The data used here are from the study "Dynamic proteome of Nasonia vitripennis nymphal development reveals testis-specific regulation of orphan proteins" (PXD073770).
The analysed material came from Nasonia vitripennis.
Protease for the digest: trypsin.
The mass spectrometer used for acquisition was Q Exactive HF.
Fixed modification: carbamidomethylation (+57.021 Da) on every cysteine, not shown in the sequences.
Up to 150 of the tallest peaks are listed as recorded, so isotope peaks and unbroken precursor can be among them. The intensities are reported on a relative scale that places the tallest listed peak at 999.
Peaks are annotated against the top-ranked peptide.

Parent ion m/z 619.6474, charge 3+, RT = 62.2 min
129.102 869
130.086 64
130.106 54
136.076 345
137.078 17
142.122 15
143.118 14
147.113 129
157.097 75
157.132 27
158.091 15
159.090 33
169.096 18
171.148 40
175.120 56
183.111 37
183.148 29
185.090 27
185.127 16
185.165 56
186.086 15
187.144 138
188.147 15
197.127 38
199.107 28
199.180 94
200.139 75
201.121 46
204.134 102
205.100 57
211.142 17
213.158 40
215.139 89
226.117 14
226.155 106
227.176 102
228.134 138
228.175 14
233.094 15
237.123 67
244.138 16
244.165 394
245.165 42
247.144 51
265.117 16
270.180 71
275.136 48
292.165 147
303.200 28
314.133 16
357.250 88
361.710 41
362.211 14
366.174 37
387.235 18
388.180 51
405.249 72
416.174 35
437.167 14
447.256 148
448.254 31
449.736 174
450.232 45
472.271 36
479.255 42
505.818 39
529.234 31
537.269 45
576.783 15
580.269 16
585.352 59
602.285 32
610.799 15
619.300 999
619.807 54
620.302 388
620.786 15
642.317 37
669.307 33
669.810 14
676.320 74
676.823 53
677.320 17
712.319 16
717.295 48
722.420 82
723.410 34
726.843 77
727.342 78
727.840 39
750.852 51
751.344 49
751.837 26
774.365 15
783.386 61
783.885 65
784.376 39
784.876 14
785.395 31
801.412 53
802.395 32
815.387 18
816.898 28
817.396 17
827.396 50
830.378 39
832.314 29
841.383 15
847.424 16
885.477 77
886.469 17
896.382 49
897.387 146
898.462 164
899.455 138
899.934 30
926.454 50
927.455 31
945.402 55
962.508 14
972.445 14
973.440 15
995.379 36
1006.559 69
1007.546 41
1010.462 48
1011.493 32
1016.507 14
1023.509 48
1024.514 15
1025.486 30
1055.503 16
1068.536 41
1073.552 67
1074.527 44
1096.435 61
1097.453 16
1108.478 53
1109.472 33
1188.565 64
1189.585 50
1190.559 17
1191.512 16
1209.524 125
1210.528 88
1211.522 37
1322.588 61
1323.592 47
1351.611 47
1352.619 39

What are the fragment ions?
147.11 y1 +K; 244.17 y2 +P; 357.25 y3 +I; 472.27 y4 +D; 585.35 y5 +L; 722.42 y6 +H; 361.71 y6(2+); 885.48 y7 +Y; 1016.51 y8 +M; 1073.55 y9 +G; 537.27 y9(2+); 1188.57 y10 +D; 1351.61 y11 +Y; 676.32 y11(2+); 726.84 y12(2+) +T; 783.39 y13(2+) +L; 847.42 y14(2+) +K; 292.17 b2 +YK; 405.25 b3 +L; 784.38 b6 +TYD; 972.45 b8 +GM; 750.85 b12(2+); 129.10 y1-H2O; 130.09 y1-NH3; 226.16 y2-H2O; 774.37 y13-H2O(2+); 275.14 b2-NH3; 387.24 b3-H2O; 366.17 internal-HLD; 437.17 internal-TYDG; 136.08 immonium Y; 130.11 y1-H2O+i; 137.08 immonium Y+i; 362.21 y6(2+)+i; 676.82 y11(2+)+i; 677.32 y11(2+)+2i; 727.34 y12(2+)+i; 727.84 y12(2+)+2i; 783.89 y13(2+)+i; 973.44 b8+i; 1352.62 y11+i

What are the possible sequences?
YKLTYDGMYHLDIPK
Certainty: 0.99

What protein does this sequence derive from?
Titin (A0A7M7QQV0), residues 4128 to 4142 (shared; other genes: 8).

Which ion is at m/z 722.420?
Ion y6 is the peak at m/z 722.420: the last 6 residues (HLDIPK), charge 1+.

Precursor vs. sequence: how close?
Against the calculated m/z of 619.6466, the error is +1.4 ppm.